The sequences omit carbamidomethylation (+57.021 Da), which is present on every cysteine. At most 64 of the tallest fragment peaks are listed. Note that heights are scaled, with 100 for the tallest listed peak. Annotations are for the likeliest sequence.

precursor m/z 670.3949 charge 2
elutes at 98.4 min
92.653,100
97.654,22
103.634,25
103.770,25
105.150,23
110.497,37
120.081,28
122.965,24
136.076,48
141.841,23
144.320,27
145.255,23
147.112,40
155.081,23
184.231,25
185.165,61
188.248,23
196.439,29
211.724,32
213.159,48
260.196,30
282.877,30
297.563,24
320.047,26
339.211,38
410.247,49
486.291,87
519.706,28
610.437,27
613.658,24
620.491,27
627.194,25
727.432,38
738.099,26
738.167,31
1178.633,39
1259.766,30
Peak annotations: 147.112 [y1 +K]; 260.196 [y2 +L]; 486.291 [y4 +PE]; 727.432 [y7 +GAL]; 213.159 [b2 +VI]; 185.165 [a2]
Proposed peptide: VIASELGALPELK
Probability: 0.90
Modified residues: none | Chemical formula: C61H106N14O19 | Precursor mass error: -0.5 ppm | Intensity explained: 24% | Cleavages seen: 5 of 12 | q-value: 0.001 | Organism: Sparus aurata | Neutral mass: 1338.775 Da | Order not fixed by the main ion series: V1-I2, A3-L6, G7-L9, P10-E11

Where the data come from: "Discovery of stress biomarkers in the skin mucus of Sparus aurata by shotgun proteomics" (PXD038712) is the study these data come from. Source organism: Sparus aurata. Sample details: material: skin mucus; treatment: hypoxia. Proteins were cut into peptides with trypsin. Data acquired on Q Exactive.